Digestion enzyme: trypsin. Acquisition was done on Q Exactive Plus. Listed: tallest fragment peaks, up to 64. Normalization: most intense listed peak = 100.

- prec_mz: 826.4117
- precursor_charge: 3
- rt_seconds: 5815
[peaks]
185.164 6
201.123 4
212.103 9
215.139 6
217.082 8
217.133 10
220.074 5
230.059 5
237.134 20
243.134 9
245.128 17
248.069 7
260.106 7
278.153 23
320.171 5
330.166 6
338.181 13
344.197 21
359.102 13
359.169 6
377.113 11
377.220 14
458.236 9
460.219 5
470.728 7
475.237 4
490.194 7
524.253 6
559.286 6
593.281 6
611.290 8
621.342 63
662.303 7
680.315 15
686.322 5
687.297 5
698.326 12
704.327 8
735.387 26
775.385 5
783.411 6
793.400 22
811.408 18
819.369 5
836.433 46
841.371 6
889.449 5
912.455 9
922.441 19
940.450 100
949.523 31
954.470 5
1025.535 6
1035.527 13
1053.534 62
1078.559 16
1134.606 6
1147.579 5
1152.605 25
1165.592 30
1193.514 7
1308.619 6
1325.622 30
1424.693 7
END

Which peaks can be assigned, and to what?
y2 +MK at 278.153, y3 +V at 377.220, y5 +PF at 621.342, y6 +N at 735.387, y7 +T at 836.433, y8 +L at 949.523, y9 +E at 1078.559, y10 +S at 1165.592, y11 +C(cam) at 1325.622, y12 +V at 1424.693, b2 +VH at 237.134, b3 +T at 338.181, b5 +WS at 611.290, b6 +S at 698.326, b7 +L at 811.408, b8 +E at 940.450, b8++ at 470.728, b9 +L at 1053.534, b10 +V at 1152.605, y10-H2O at 1147.579, b3-H2O at 320.171, b5-H2O at 593.281, b6-H2O at 680.315, b7-H2O at 793.400, b8-H2O at 922.441, b9-H2O at 1035.527, a7 at 783.411, a8 at 912.455, a9 at 1025.535, internal SL at 201.123, internal NP at 212.103, internal LT at 215.139, internal SE at 217.082, internal PF-CO at 217.133, internal C(cam)S-CO at 220.074, internal C(cam)S-H2O at 230.059, internal LE at 243.134, internal PF at 245.128, internal C(cam)S at 248.069, internal VC(cam) at 260.106, internal SLE at 330.166, internal PFV at 344.197, internal C(cam)SE-H2O at 359.102, internal NPF at 359.169, internal C(cam)SE at 377.113, internal NPFV at 458.236, internal LVC(cam)S at 460.219, internal PFVM at 475.237, internal C(cam)SEL at 490.194

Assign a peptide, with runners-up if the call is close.
VHTWSSLELVC(cam)SELTNPFVMK
Match confidence: high

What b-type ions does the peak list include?
b2, b3, b5, b6, b7, b8, b9 and b10.

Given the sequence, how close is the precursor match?
The m/z should be 826.4116 in theory, so the error is +0.1 ppm.

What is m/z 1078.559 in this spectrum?
The peak at m/z 1078.559 belongs to y9, i.e. the last 9 residues (ELTNPFVMK), charge 1+.

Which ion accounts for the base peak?
m/z 940.450 = b8; the first 8 residues (VHTWSSLE), charge 1+.